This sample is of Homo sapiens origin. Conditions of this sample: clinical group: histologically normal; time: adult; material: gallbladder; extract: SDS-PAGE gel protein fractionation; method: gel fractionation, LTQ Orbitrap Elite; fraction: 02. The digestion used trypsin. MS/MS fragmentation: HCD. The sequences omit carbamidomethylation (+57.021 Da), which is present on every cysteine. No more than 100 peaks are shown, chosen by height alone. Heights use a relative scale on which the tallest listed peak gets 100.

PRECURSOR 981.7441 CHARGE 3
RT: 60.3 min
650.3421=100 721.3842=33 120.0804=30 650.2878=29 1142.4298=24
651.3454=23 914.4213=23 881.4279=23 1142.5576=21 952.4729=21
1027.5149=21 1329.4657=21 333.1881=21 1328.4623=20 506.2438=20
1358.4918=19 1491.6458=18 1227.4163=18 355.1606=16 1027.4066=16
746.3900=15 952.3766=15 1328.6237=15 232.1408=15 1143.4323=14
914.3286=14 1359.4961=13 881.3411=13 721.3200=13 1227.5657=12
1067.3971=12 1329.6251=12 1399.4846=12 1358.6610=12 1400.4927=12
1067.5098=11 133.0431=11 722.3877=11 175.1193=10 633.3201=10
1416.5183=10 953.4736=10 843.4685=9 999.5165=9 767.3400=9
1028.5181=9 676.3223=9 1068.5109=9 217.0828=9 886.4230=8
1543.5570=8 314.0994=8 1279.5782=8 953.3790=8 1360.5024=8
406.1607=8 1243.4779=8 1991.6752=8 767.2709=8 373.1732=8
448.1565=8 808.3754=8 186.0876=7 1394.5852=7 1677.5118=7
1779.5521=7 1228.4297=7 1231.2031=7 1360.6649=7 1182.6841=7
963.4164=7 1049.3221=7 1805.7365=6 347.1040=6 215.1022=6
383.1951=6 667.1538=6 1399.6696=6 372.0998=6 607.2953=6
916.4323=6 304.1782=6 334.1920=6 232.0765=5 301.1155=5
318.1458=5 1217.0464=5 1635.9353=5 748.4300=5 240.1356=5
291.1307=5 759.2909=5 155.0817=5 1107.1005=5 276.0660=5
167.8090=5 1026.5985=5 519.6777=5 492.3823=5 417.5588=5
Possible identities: {"RFSDTCFLDTDGQATCDACAPGYTGR picked at isotope +1": 0.60, "something unlisted": 0.40}
Precursor neutral mass: 2942.210 Da (M+1 peak)
Fragment matches: 175.1193 -> y1; 232.1408 -> y2; 333.1881 -> y3; 304.1782 -> b2; 506.2438 -> b4; 607.2953 -> b5; 120.0804 -> F immonium; 133.0431 -> C(cam) immonium; 334.1920 -> y3 M+1